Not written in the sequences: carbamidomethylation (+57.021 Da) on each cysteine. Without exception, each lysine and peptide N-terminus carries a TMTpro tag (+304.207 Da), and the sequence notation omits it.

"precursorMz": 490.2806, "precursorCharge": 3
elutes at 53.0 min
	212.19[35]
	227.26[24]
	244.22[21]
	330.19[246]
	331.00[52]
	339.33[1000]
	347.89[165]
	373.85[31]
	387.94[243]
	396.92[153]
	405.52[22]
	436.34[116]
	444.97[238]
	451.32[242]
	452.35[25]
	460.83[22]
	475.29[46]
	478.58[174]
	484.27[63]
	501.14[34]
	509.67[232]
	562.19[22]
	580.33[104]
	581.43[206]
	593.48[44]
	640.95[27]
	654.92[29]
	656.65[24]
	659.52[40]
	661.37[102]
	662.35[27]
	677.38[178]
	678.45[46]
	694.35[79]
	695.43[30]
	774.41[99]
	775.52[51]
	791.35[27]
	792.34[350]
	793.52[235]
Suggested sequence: EFPNPEK (99%)
Modified residues: only the fixed ones
Molecular formula: C55[13C]14H107N11[15N]4O19
Calculated mass: 1467.8219 Da
Precursor mass error: -1.3 ppm
Matched intensity: 61%
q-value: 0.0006
Observed mass: 1467.820 Da
Annotated peaks: 339.33 [y3++], 792.34 [b4], 387.94 [b4-H2O++ or y4-NH3++], 451.32 [y1], 444.97 [y5++], 581.43 [b2], 677.38 [y3], 396.92 [b4++], 580.33 [y2], 661.37 [b3-NH3], 774.41 [b4-H2O or y4-NH3], 791.35 [y4], 662.35 [b3-NH3 isotope], 452.35 [y1 isotope]

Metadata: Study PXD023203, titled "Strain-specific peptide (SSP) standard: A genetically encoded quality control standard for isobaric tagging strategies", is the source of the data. Source organism: Mus musculus. enzyme=trypsin. MS2 spectra: CID, acquired on Orbitrap Eclipse. Fragment m/z values are accurate only to about 0.5.